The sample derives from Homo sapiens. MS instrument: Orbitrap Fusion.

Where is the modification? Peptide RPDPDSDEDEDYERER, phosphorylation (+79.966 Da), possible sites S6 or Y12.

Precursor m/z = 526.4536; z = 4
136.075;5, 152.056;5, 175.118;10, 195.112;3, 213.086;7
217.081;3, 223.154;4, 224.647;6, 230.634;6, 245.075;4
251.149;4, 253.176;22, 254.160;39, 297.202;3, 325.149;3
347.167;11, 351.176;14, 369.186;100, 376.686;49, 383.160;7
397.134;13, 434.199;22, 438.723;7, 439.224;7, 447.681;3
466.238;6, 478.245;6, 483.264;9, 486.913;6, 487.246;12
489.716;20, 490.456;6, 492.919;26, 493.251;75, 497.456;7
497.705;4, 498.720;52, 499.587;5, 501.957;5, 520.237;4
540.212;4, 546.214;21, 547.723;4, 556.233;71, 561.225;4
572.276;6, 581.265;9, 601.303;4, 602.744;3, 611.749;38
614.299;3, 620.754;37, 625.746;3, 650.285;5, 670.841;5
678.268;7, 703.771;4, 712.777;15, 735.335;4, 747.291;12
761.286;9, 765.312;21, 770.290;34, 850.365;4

S6, not Y12, is consistent with y5++ at 376.686, y7++ at 498.720 and y8++ at 556.233. The modification lies on S6, hence RPDPDS[Phospho]DEDEDYERER.

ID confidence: high
Peak assignments: 369.186 b3; 556.233 y8++; 498.720 y7++; 376.686 y5++; 254.160 b2; 611.749 y9-H2O++; 620.754 y9++; 770.290 y12-H3PO4++; 434.199 y6++; 765.312 b7-H3PO4; 489.716 y7-H2O++; 712.777 y11-H3PO4++; 351.176 b3-H2O; 175.118 y1; 581.265 b5; 213.086 internal PD; 383.160 b7-H3PO4++; 678.268 y10++; 572.276 y4-NH3; 466.238 b4; 230.634 y3++; 501.957 precursor-H3PO4++++; 650.285 b6-H3PO4; 136.075 Y immonium; 245.075 internal DE; 547.723 y8-NH3++; 850.365 y6-NH3; 735.335 y5-NH3; 447.681 b8-H3PO4++; 217.081 internal DE-CO